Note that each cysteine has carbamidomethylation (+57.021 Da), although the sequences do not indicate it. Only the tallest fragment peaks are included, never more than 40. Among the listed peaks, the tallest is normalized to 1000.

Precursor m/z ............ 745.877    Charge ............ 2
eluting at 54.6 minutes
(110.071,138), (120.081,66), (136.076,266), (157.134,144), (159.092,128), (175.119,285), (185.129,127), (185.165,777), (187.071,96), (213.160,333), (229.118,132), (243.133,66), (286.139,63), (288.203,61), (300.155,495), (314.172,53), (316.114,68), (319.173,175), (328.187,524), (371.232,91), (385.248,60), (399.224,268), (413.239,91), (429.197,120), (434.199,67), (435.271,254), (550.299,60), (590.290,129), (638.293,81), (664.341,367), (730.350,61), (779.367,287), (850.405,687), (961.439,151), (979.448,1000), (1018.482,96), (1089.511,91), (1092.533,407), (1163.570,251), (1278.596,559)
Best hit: VLDALEADNDFLR
Confidence: very strong
Modifications: none | Chemical formula: C65H103N17O23 | Theoretical neutral mass: 1489.7413 Da | Explained intensity: 85% | Backbone bonds with an ion: 11 of 12 | From protein: Glutamine synthetase (glnA, Q0RFE4) | Position in protein: 422-434 | Measured neutral mass: 1489.739 Da
What each peak is: 120.081 -> F immonium; 157.134 -> AL-CO internal; 175.119 -> y1+; 185.129 -> AL internal; 185.165 -> a2+; 187.071 -> DA internal; 213.160 -> b2+; 229.118 -> LD internal; 243.133 -> LE internal; 288.203 -> y2+; 300.155 -> LDA internal; 314.172 -> ALE internal; 316.114 -> EAD internal; 328.187 -> b3+; 371.232 -> a4+; 399.224 -> b4+; 413.239 -> LDAL internal; 429.197 -> DALE internal; 435.271 -> y3+; 550.299 -> y4+; 664.341 -> y5+; 779.367 -> y6+; 850.405 -> y7+; 961.439 -> y8-H2O+; 979.448 -> y8+; 1092.533 -> y9+; 1163.570 -> y10+; 1278.596 -> y11+

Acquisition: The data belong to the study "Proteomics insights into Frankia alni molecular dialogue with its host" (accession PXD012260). Material from Frankia alni ACN14a was analysed. Sample conditions: strain: ACN14a. Proteins were cut into peptides with trypsin. MS/MS acquired on Q Exactive.